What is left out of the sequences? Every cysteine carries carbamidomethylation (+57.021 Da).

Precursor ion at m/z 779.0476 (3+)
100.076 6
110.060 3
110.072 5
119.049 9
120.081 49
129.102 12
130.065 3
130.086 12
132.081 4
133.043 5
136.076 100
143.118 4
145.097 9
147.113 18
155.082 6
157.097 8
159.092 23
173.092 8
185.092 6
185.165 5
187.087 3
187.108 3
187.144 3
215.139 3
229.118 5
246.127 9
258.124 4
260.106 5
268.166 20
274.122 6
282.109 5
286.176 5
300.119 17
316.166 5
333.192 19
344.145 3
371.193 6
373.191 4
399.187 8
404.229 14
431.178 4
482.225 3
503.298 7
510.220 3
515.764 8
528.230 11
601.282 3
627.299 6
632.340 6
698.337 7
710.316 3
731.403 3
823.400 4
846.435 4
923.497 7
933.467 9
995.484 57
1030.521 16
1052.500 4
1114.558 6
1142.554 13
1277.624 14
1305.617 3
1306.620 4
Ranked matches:
1. ATLVCLISDFYPSDVEVAWK + a sodium ion in place of a proton (+21.982 Da) (site open): fairly high, 90%
Observed mass: 2334.121 Da
Peak assignments:
100.076 6 unknown
110.060 3 unknown
110.072 5 unknown
119.049 9 unknown
120.081 49 F immonium
129.102 12 y1-H2O
130.065 3 unknown
130.086 12 y1-NH3
132.081 4 unknown
133.043 5 C(cam) immonium
136.076 100 Y immonium
143.118 4 unknown
145.097 9 a2
147.113 18 y1
155.082 6 b2-H2O
157.097 8 PS-CO internal
159.092 23 W immonium
173.092 8 b2
185.092 6 PS internal
185.165 5 unknown
187.087 3 unknown
187.108 3 unknown
187.144 3 TL-CO internal
215.139 3 TL internal
229.118 5 VE internal
246.127 9 CL-CO internal
258.124 4 AW internal
260.106 5 VC internal
268.166 20 b3-H2O
274.122 6 CL internal
282.109 5 PSD-H2O internal
286.176 5 b3
300.119 17 PSD internal
316.166 5 y2-NH3
333.192 19 y2
344.145 3 DVE internal
371.193 6 unknown
373.191 4 LVC internal
399.187 8 PSDV internal
404.229 14 y3
431.178 4 SDVE internal
482.225 3 unknown
503.298 7 y4
510.220 3 unknown
515.764 8 y9 2+
528.230 11 PSDVE internal
601.282 3 unknown
627.299 6 PSDVEV internal
632.340 6 y5
698.337 7 unknown
710.316 3 unknown
731.403 3 y6
823.400 4 unknown
846.435 4 y7
923.497 7 unknown
933.467 9 y8
995.484 57 b9
1030.521 16 y9
1052.500 4 unknown
1114.558 6 a10
1142.554 13 b10
1277.624 14 a11
1305.617 3 b11
1306.620 4 b11 iso1

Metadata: The sample under study is from Rattus norvegicus. Recorded for this sample: method: nanoLC-MS/MS, data-dependent acquisition, label-free. The sample was digested using trypsin.